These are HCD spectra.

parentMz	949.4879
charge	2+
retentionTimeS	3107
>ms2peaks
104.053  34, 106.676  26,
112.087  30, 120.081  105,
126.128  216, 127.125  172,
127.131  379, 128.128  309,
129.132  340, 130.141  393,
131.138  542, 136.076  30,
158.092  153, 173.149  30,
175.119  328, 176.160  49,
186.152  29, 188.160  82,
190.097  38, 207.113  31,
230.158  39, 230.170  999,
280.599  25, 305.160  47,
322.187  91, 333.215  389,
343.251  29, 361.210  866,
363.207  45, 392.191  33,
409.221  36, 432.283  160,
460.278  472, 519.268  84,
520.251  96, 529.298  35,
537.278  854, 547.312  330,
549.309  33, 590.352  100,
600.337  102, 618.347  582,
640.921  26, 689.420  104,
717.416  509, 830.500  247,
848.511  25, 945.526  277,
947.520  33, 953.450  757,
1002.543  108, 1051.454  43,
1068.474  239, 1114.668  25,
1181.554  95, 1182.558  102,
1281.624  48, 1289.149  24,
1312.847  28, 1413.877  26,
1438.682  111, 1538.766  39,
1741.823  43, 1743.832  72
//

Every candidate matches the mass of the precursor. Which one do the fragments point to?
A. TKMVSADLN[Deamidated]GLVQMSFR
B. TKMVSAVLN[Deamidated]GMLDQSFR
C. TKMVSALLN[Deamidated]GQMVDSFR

Choice B (TKMVSAVLN[Deamidated]GMLDQSFR).

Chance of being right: 90%
Identified fragments: 104.05 imm(M), 112.09 imm(R-NH3), 120.08 imm(F), 158.09 y(1)-NH3, 175.12 y(1), 305.16 y(2)-NH3, 322.19 y(2), 392.19 y(3)-NH3, 409.22 y(3), 519.27 y(4)-H2O, 520.25 y(4)-NH3, 537.28 y(4), 953.45 y(8), 1002.54 b(10), 1051.45 y(9)-NH3, 1068.47 y(9), 1181.55 y(10), 1182.56 y(10) M+1, 1438.68 y(13)